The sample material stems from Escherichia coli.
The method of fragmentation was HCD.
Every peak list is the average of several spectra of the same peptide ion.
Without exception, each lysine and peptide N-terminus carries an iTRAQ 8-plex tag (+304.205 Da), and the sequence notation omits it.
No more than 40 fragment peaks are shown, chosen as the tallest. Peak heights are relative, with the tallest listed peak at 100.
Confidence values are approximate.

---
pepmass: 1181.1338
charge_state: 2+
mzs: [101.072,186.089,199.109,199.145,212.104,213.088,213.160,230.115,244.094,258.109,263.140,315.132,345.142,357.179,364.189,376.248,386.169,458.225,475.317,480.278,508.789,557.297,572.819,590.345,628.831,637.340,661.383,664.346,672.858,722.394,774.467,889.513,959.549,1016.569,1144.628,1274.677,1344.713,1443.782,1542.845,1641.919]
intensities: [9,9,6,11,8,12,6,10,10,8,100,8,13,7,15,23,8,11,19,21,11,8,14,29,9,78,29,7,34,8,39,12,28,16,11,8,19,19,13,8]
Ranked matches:
1. AVDAINAGQEAVVVLDQTPF, 0.99
Mods: only the fixed ones | Molecular formula: C98[13C]7H169N26[15N]O34 | Theoretical neutral mass: 2360.2530 Da | Matched intensity: 69% | Protein match: Alanine--tRNA ligase (alaS, P00957) | Order not shown by the fragments: N6-A7, E10-A11, L15-Q17, P19-F20
Peak annotations: y2 at 263.140, b5 at 774.467, b3 at 590.345, b4 at 661.383, b7 at 959.549, b1 at 376.248, b11 at 1344.713, b2 at 475.317, b12 at 1443.782, b8 at 1016.569, y3 at 364.189, internal DQT at 345.142, b13 at 1542.845, internal VV at 199.145, b9 at 1144.628, internal LDQT at 458.225, internal QT at 230.115, internal DQ at 244.094, internal NA at 186.089, immonium Q at 101.072, internal QE at 258.109, internal AGQE at 386.169, internal QT-H2O at 212.104, b14 at 1641.919, internal GQE at 315.132, internal LDQ at 357.179, internal TP at 199.109, internal VL at 213.160